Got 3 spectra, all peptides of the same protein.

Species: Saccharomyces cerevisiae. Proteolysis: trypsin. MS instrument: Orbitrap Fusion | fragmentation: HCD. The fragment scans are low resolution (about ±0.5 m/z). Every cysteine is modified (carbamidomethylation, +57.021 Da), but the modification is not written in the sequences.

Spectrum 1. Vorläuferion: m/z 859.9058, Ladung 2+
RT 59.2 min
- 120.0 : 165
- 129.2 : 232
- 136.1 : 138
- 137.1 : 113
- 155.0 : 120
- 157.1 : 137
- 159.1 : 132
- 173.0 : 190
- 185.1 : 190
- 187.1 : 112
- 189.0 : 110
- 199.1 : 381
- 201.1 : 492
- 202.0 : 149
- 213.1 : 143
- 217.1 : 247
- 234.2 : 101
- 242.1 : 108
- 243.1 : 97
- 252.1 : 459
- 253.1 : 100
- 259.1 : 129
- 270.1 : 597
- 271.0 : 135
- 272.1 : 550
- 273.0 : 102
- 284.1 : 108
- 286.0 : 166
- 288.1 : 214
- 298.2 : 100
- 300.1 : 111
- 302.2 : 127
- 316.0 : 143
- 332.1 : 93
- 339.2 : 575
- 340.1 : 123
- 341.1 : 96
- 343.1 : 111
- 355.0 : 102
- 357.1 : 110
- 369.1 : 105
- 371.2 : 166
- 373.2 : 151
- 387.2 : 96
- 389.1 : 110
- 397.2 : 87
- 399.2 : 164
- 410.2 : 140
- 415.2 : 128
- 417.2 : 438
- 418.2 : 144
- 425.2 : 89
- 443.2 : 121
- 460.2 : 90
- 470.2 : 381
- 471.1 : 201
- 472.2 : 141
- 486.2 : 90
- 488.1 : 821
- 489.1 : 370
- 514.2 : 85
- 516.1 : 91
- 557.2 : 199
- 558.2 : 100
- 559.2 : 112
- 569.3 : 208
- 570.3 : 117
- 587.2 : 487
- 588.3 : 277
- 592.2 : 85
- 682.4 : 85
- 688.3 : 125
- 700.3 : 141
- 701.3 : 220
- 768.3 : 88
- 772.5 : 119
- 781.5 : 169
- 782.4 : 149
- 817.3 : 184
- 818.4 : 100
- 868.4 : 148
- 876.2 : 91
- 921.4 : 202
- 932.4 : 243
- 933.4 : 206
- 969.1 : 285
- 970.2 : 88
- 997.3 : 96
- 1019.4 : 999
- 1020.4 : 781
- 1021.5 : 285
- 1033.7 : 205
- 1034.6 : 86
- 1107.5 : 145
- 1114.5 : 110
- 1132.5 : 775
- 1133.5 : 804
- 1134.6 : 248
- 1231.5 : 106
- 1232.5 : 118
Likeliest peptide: DTAEAVISDEMFASPK(+8.01) (confidence 0.99)
What each peak is: y1 (155.0) | y2 (252.1) | y3 (339.2) | y4 (410.2) | y5 (557.2) | y6 (688.3) | y7 (817.3) | y8 (932.4) | y9 (1019.4) | y10 (1132.5) | y11 (1231.5) | b2 (217.1) | b3 (288.1) | b4 (417.2) | b5 (488.1) | b6 (587.2) | b7 (700.3) | y2-H2O (234.2) | b2-H2O (199.1) | b3-H2O (270.1) | b4-H2O (399.2) | b5-H2O (470.2) | b6-H2O (569.3) | b7-H2O (682.4) | a2 (189.0) | a4 (389.1) | a5 (460.2) | a6 (559.2) | immonium F (120.0) | b4 M+1 (418.2) | y7 M+1 (818.4) | y9 M+1 (1020.4)

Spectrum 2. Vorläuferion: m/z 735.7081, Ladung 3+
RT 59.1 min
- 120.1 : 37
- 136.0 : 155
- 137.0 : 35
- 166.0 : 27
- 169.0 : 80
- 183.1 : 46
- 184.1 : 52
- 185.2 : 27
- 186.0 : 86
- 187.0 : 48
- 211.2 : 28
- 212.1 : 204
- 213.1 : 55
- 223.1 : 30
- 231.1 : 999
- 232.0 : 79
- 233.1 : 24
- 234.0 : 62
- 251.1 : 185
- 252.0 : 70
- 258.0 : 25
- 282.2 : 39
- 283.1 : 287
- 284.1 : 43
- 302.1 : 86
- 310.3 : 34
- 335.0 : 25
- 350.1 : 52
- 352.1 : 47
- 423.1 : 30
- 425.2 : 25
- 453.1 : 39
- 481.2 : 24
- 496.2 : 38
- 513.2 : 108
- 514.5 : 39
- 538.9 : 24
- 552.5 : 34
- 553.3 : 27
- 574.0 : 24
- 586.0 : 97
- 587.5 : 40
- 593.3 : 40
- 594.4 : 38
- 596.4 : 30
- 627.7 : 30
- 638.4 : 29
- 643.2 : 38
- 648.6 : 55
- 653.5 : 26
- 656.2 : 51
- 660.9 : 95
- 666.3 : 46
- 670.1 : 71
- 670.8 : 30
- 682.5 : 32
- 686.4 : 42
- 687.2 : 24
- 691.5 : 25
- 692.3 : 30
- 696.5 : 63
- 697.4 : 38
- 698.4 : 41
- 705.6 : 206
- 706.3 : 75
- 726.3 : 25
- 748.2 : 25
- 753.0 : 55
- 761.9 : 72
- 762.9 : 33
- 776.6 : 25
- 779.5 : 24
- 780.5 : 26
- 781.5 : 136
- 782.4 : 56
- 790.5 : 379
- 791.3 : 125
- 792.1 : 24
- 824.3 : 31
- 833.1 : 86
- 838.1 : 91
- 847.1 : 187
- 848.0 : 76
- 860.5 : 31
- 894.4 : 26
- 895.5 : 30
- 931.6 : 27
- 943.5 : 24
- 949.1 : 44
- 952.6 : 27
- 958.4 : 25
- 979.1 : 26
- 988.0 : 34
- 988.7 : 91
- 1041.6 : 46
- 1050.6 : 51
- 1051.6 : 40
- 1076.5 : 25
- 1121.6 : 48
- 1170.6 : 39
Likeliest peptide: LHTAGWTSLHSFAIGLPNAPD (confidence 0.99)
What each peak is: y2 (231.1) | y3 (302.1) | y5 (513.2) | b2 (251.1) | b3 (352.1) | b4 (423.1) | b4 2+ (212.1) | b13 2+ (705.6) | b15 2+ (790.5) | b16 2+ (847.1) | b12-H2O 2+ (660.9) | b15-H2O 2+ (781.5) | b16-H2O 2+ (838.1) | a2 (223.1) | immonium F (120.1)

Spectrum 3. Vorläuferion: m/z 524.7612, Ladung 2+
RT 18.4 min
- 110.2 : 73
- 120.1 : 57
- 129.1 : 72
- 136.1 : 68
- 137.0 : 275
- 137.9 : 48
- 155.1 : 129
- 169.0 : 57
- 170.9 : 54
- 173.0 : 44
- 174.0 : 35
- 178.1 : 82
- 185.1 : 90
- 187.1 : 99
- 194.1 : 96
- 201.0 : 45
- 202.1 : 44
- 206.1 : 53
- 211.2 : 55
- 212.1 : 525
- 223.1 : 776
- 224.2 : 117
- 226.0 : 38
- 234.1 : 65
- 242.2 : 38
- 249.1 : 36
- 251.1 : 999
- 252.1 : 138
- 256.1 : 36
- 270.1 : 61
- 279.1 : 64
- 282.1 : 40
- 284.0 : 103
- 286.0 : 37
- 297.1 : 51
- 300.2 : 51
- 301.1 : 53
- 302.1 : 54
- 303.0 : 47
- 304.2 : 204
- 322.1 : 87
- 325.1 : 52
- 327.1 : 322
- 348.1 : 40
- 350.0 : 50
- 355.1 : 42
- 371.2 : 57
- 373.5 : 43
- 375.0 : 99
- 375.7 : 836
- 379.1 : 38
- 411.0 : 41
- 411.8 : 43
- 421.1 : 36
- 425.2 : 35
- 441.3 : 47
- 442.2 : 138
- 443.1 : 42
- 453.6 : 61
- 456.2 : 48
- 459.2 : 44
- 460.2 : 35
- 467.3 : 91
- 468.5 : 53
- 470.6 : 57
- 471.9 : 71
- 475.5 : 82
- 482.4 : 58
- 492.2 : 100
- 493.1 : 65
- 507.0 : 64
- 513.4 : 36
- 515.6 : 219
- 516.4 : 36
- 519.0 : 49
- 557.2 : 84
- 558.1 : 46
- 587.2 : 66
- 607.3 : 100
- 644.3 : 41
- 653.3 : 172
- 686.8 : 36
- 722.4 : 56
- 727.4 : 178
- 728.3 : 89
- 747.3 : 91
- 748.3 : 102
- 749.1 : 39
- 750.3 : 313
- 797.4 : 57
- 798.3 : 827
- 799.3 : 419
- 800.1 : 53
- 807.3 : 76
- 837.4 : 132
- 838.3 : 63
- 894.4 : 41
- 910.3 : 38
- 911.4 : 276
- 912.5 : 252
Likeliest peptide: HLAGIDDDGK(+8.01) (confidence 0.99)
What each peak is: y1 (155.1) | y2 (212.1) | y3 (327.1) | y4 (442.2) | y5 (557.2) | y7 (727.4) | y8 (798.3) | y9 (911.4) | b2 (251.1) | b3 (322.1) | b4 (379.1) | b5 (492.2) | b6 (607.3) | b7 (722.4) | b8 (837.4) | y1-H2O (137.0) | y2-H2O (194.1) | y6-NH3 (653.3) | b3-H2O (304.2) | a2 (223.1) | p-H2O 2+ (515.6) | y4 M+1 (443.1) | y7 M+1 (728.3) | y8 M+1 (799.3) | b8 M+1 (838.3)

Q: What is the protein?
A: Asparagine synthetase [glutamine-hydrolyzing] 1 (ASN1, P49089).

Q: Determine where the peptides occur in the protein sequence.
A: HLAGIDDDGK (269-278), LHTAGWTSLHSFAIGLPNAPD (279-299), DTAEAVISDEMFASPK (496-511).

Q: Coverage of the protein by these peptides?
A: A total of 47 of 572 residues (8%).